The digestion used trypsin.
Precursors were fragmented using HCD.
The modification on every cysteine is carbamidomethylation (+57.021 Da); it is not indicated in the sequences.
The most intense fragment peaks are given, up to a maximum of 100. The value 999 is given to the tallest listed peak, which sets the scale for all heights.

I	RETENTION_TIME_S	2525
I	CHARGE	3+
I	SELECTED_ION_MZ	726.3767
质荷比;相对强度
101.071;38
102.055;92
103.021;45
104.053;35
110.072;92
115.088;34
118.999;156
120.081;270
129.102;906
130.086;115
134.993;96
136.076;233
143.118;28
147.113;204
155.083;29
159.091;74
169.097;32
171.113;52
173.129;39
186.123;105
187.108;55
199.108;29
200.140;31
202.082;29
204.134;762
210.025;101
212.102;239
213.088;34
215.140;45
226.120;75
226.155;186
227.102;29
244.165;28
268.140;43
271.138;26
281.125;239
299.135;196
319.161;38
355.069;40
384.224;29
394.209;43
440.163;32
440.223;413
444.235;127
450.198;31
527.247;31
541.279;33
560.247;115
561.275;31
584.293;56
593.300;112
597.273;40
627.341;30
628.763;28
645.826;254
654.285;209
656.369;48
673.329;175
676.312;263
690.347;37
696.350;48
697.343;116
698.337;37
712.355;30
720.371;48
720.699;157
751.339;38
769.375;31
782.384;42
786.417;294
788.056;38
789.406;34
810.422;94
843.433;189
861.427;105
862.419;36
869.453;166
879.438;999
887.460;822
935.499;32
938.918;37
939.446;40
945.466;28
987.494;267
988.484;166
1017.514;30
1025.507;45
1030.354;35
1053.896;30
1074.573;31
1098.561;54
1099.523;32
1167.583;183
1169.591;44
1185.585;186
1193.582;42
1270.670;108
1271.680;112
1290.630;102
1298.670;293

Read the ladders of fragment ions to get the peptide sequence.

Precursor neutral mass is 2176.108 Da (m/z 726.3767, charge state 3+).

The y ladder begins at 19.018 (water plus a proton) and is read from the C-terminus:
y1 147.113: +128.095 = K
y2 204.134: +57.021 = G
y3 319.161: +115.027 = D
y4 450.198: +131.037 = M
y5 597.273: +147.075 = F
y6 654.285: +57.012 = G
y7 782.384: +128.099 = K
y8 879.438: +97.054 = P
y? 1193.582: +314.144 = a gap that could be Q + W
y? 1290.630: +97.048 = P
Beyond the last y ion, up to the whole peptide (MH+): 886.49 = a gap that this step does not resolve

Reading from the N-terminal end, the b series starts at a proton (1.007):
b? 268.140: +267.133 = a gap that this step does not resolve
b? 560.247: +292.107 = a gap that could be E + Y
b? 673.329: +113.082 = L/I
b? 786.417: +113.088 = L/I
b? 887.460: +101.043 = T
b? 1098.561: +211.101 = a gap that could be N + P
b? 1185.585: +87.024 = S
b? 1298.670: +113.085 = L/I

Given the precursor mass, the b ion at 1098.561 and the y ion at 1193.582 break bonds that are 114.02 apart: N

These steps get as far as (267.133 Da)(292.107 Da)LLTPNSLPKGFMDGK, leaving the gaps open. I and L are not distinguished.

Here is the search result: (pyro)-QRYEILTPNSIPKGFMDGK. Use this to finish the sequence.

267.133 Da is (pyro)-QR, whose residues add up to 267.133.
292.107 Da is YE, whose residues add up to 292.106.
Calculated mass 2176.099 Da; observed 2176.108 Da.

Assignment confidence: 99%
Peak labels: [(101.071, "immonium Q"), (102.055, "immonium E"), (104.053, "immonium M"), (120.081, "immonium F"), (129.102, "y1-H2O"), (130.086, "y1-NH3"), (136.076, "immonium Y"), (147.113, "y1"), (171.113, "internal TP-CO"), (186.123, "y2-H2O"), (187.108, "y2-NH3"), (199.108, "internal TP"), (202.082, "internal NS"), (204.134, "y2"), (212.102, "internal PN"), (215.140, "internal LT"), (226.155, "internal PK"), (268.140, "b2"), (299.135, "y5++"), (319.161, "y3"), (440.223, "y8++"), (444.235, "b7++"), (450.198, "y4"), (560.247, "b4"), (584.293, "b10-H2O++"), (593.300, "b10++"), (597.273, "y5"), (645.826, "y12++"), (654.285, "y6"), (673.329, "b5"), (676.312, "internal PKGFMD"), (696.350, "y13++"), (720.371, "precursor-H2O+++"), (720.699, "precursor-NH3+++"), (769.375, "b6-NH3"), (782.384, "y7"), (786.417, "b6"), (861.427, "y8-H2O"), (862.419, "y8-NH3"), (869.453, "b7-H2O"), (879.438, "y8"), (887.460, "b7"), (987.494, "b17++"), (1098.561, "b9"), (1167.583, "b10-H2O"), (1185.585, "b10"), (1193.582, "y11"), (1270.670, "a11"), (1271.680, "a11 isotope"), (1290.630, "y12"), (1298.670, "b11")]